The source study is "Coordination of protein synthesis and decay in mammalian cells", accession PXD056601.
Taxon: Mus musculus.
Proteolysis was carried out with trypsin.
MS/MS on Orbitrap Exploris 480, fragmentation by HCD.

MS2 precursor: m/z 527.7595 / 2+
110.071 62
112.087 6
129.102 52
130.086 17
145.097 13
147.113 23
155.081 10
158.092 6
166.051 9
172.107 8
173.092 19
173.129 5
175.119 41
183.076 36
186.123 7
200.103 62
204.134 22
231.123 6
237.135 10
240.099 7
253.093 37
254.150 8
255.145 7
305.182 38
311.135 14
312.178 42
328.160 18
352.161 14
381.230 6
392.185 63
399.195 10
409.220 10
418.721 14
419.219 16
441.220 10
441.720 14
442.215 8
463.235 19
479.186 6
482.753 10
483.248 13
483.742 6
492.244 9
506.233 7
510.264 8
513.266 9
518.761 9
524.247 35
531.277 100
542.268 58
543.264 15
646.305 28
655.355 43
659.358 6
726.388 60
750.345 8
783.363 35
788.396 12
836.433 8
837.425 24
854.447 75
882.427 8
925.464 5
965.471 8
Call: ATVHDPETGK [99%]
Calculated monoisotopic mass: 1053.5091 Da
Cleavages seen: 8 of 9
Fragment matches: 110.071 immonium H, 129.102 y1-H2O, 130.086 y1-NH3, 145.097 a2, 147.113 y1, 155.081 b2-H2O, 173.092 b2, 186.123 y2-H2O, 204.134 y2, 237.135 internal VH, 253.093 internal HD, 254.150 b3-H2O, 305.182 y3, 352.161 internal VHD, 392.185 y7^2+, 409.220 b4, 441.720 y8^2+, 479.186 internal HDPE, 492.244 y9^2+, 506.233 b5-H2O, 513.266 y5-H2O, 518.761 p-H2O^2+, 524.247 b5, 531.277 y5, 646.305 y6, 750.345 b7, 783.363 y7, 882.427 y8, 965.471 y9-H2O